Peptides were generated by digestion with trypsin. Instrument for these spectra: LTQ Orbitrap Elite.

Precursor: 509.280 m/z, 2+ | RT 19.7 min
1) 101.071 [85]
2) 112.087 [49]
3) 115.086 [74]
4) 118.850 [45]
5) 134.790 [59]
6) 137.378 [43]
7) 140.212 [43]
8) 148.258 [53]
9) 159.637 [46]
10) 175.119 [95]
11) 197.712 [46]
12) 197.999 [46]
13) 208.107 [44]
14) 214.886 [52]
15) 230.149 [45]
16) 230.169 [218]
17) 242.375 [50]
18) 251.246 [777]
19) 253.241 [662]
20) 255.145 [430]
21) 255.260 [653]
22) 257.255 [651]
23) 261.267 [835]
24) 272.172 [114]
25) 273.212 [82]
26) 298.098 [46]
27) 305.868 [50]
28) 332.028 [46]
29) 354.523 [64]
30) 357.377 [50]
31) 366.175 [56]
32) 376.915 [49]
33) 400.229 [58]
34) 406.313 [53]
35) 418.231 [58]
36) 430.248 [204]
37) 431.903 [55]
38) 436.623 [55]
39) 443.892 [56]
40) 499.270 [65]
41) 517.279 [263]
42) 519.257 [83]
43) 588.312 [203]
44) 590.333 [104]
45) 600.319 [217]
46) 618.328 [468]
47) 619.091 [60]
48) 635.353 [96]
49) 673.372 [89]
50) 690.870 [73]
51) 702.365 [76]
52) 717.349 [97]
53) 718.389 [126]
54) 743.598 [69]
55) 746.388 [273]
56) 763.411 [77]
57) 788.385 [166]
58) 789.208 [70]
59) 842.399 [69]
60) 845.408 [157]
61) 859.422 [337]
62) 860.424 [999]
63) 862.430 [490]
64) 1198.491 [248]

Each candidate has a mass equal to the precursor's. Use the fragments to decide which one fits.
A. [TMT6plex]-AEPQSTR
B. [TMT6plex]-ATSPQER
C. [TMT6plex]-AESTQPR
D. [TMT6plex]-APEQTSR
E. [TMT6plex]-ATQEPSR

C

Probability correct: 0.99
Annotation: 618.33 b4, 255.15 y2-NH3, 746.39 b5, 517.28 b3, 230.17 tag ion, 600.32 b4-H2O, 430.25 b2, 588.31 y5, 718.39 a5, 272.17 y2, 590.33 a4, 717.35 y6, 175.12 y1, 101.07 imm Q, 273.21 a1, 499.27 b3-H2O, 400.23 y3, 112.09 imm R-NH3